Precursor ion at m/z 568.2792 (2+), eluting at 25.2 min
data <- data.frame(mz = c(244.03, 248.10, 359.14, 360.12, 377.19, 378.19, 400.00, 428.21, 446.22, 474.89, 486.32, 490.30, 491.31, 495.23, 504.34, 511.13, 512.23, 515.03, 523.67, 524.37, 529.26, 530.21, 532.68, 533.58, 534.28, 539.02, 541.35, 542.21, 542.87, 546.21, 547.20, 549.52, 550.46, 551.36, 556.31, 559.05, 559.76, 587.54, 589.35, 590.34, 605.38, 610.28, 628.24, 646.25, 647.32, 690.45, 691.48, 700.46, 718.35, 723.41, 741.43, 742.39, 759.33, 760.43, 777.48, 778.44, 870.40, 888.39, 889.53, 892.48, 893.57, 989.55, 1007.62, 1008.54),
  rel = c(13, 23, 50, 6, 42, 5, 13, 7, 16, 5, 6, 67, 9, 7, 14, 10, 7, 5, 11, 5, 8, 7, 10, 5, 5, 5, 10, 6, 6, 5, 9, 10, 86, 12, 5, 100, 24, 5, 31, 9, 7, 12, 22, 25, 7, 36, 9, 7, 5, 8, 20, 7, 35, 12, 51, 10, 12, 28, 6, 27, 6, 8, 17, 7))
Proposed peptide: AGDDSTVIETK (prob. 99%)
Modified residues: none
Chemical formula: C46H78N12O21
Mass error: +3.0 ppm
Cleavages seen: 9 of 10
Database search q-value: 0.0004
Source protein: Phosphoribosylformylglycinamidine synthase (SAMN02745229_03150, A0A1M6BFQ8)
Residues: 976-986
Assigned peaks:
244.03 → b3
248.10 → y2
359.14 → b4
377.19 → y3
378.19 → y3 iso1
428.21 → b5-H2O
446.22 → b5
490.30 → y4
491.31 → y4 iso1
504.34 → y9++
529.26 → b6-H2O
532.68 → y10++
547.20 → b6
559.05 → p-H2O++
589.35 → y5
590.34 → y5 iso1
628.24 → b7-H2O
646.25 → b7
647.32 → b7 iso1
690.45 → y6
691.48 → y6 iso1
741.43 → b8-H2O
742.39 → b8-H2O iso1
759.33 → b8
777.48 → y7
778.44 → y7 iso1
870.40 → b9-H2O
888.39 → b9
889.53 → b9 iso1
892.48 → y8
893.57 → y8 iso1
989.55 → b10 or y9-H2O
1007.62 → y9
1008.54 → y9 iso1

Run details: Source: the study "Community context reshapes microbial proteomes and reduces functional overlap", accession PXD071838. The proteins had been digested by trypsin. MS2 fragmentation method: CID. Fragments were measured at unit resolution, so match them within 0.5 m/z.